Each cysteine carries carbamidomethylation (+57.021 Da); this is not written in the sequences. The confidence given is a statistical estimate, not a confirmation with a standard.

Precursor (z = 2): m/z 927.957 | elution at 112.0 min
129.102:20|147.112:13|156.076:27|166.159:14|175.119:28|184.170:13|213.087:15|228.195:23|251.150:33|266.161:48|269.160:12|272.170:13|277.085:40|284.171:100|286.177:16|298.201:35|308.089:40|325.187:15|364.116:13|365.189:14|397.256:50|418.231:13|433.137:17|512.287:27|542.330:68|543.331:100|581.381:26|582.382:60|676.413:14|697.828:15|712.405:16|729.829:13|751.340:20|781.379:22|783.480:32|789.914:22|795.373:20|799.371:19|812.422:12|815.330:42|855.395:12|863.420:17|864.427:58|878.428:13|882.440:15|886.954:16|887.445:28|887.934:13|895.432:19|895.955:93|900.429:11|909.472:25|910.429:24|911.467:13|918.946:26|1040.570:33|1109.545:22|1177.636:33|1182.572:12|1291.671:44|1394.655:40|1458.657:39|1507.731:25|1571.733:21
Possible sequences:
1. M[Oxidation]ESSINHISQTVDIHK	almost certain, 99%
Intensity explained: 47%
Bonds covered: 10 of 15
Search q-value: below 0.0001
Precursor neutral mass: 1853.899 Da
Residues the ladder does not order: M1-E2, S4-I5, I8-Q10, T11-V12
Peak annotations: 284.171 (y2); 895.955 (prec-CH4SO^2+); 397.256 (y3); 266.161 (y2-H2O); 1291.671 (y11); 815.330 (b7); 277.085 (b2); 1394.655 (b13-CH4SO); 1458.657 (b13); 1040.570 (y9); 1177.636 (y10); 512.287 (y4); 918.946 (prec-H2O^2+); 909.472 (y8-H2O); 1507.731 (b14-CH4SO); 789.914 (y14^2+); 1571.733 (b14); 129.102 (y1-H2O); 751.340 (b7-CH4SO); 433.137 (b4-H2O); 712.405 (y6); 213.087 (b2-CH4SO); 364.116 (b3); 729.829 (b13^2+); 147.112 (y1)

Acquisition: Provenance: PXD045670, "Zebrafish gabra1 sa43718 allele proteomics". The sample material stems from Danio rerio. Sample details: material: whole brain homogenate. Digestion of the proteins employed trypsin. Acquisition was done on Q Exactive.